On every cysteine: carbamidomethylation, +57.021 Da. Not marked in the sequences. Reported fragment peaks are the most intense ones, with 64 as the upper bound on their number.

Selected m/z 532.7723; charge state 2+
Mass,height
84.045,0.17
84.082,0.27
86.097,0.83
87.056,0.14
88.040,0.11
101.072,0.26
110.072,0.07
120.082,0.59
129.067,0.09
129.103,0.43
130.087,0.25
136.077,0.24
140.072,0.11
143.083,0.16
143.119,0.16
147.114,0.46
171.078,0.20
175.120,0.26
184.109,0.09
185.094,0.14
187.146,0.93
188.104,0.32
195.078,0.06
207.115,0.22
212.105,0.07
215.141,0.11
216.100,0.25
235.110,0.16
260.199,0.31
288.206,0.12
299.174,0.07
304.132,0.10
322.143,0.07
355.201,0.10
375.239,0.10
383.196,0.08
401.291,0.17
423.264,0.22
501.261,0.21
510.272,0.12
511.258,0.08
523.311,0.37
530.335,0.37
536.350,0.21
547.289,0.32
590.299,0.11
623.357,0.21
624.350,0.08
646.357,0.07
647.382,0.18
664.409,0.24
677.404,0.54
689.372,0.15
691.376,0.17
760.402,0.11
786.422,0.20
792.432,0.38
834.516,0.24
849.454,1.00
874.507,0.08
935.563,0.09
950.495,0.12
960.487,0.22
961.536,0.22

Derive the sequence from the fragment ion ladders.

Precursor neutral mass is 1063.530 Da (m/z 532.7723, charge state 2+).

With water plus a proton (19.018) as the starting point, the y ladder from the C-terminus reads:
y1 175.120: +156.102 = R
y2 288.206: +113.086 = L/I
y3 401.291: +113.085 = L/I
y4 530.335: +129.044 = E
y5 677.404: +147.069 = F
y6 792.432: +115.028 = tentatively D
y7 849.454: +57.022 = G
y8 950.495: +101.041 = T
What is left from the last y ion to MH+: 114.04 = N

That gives NTG[115.028]FELLR; these steps do not settle the rest. Read L as L or I.

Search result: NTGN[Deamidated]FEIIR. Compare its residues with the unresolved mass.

115.028 Da is N[Deamidated], whose residues add up to 115.027.
Total: 1063.530 Da calculated, 1063.530 Da from the precursor.

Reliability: 99%
Annotated peaks: imm E-H2O 84.045 | imm L/I 86.097 | a1 87.056 | imm F 120.082 | y1 175.120 | a2 188.104 | b2 216.100 | y2 288.206 | y3 401.291 | y4 530.335 | y5 677.404 | y6 792.432 | y7 849.454 | y8 950.495